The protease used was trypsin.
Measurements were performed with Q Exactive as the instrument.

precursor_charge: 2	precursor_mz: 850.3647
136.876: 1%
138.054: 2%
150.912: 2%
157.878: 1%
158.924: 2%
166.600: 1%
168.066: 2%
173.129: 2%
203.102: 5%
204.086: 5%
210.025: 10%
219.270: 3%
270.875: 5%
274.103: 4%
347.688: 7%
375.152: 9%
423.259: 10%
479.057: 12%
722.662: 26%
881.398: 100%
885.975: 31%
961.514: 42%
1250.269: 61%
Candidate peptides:
1. TTGDITDDWNSMTSR - toss-up
Neutral mass: 1698.715 Da
Identified fragments: y7 = 881.398; b2 = 203.102; b4 = 375.152; int(TGD) = 274.103